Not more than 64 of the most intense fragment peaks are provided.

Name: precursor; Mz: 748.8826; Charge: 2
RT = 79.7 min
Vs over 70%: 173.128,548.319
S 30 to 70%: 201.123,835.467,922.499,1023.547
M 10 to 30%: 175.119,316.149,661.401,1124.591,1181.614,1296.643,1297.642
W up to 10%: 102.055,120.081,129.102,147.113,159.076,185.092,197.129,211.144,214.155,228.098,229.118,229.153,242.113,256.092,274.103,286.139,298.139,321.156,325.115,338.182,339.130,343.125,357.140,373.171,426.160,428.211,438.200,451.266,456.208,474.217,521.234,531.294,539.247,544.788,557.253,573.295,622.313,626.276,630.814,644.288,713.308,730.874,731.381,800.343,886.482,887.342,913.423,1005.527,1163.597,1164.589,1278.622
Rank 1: SLDGTTSSSIPLYR
Confidence in the match: 0.99
Runners-up: none found
PTMs: none
Chemical formula: C64H105N17O24
Intensity explained: 82%
Bonds covered: 11 of 13
Species: Homo sapiens
Peak annotations: 159.076 -> internal GT, 173.128 -> a2, 175.119 -> y1, 201.123 -> b2, 211.144 -> internal IP, 229.118 -> internal LD, 256.092 -> internal DGT-H2O, 274.103 -> internal DGT, 286.139 -> internal LDG, 298.139 -> b3-H2O, 316.149 -> b3, 321.156 -> y2-NH3, 338.182 -> y2, 373.171 -> b4, 451.266 -> y3, 456.208 -> b5-H2O, 474.217 -> b5, 531.294 -> y4-NH3, 548.319 -> y4, 557.253 -> b6-H2O, 644.288 -> b7-H2O, 661.401 -> y5, 835.467 -> y7, 922.499 -> y8, 1005.527 -> y9-H2O, 1023.547 -> y9, 1124.591 -> y10, 1163.597 -> y11-H2O, 1164.589 -> y11-NH3, 1181.614 -> y11, 1278.622 -> y12-H2O, 1296.643 -> y12, 1297.642 -> y12 isotope

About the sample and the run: The sample is from Homo sapiens. The sample: method: Q Exactive, LC-MS/MS. Dissociation method: HCD.